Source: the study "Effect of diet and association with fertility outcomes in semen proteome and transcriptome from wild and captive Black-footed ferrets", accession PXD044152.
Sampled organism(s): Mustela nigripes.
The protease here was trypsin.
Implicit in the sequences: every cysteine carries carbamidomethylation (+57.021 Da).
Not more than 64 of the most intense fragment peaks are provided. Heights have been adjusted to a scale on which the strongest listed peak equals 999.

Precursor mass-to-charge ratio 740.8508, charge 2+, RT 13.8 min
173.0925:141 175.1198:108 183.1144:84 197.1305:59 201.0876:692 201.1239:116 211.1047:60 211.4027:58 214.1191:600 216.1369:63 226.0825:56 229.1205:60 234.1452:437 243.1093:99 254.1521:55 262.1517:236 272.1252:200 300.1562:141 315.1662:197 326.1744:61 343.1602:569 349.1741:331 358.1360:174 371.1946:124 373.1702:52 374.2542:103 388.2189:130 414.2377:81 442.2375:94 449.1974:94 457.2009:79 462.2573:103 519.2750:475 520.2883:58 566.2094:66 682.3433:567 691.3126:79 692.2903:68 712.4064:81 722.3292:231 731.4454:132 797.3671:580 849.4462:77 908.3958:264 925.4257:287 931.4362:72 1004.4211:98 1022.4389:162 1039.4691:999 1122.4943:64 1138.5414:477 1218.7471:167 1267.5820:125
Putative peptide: AAAEVNQDYGLDSK, probability 99%
Modifications: none
Chemical formula: C62H97N17O25
Calculated monoisotopic mass: 1479.6842 Da
Bond coverage: 10 of 13
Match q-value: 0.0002
Order not shown by the fragments: S13-K14
Peak assignments:
  234.1452 y2+
  349.1741 y3+
  462.2573 y4+
  519.2750 y5+
  682.3433 y6+
  797.3671 y7+
  925.4257 y8+
  1039.4691 y9+
  1138.5414 y10+
  1267.5820 y11+
  214.1191 b3+
  343.1602 b4+
  216.1369 y2-H2O+
  908.3958 y8-NH3+
  1022.4389 y9-NH3+
  315.1662 a4+
  173.0925 int. AE-CO
  201.0876 int. AE
  201.1239 int. EV-CO
  229.1205 int. EV
  243.1093 int. NQ
  272.1252 int. AAE
  300.1562 int. AEV
  358.1360 int. NQD
  371.1946 int. AAEV
  373.1702 int. GLDS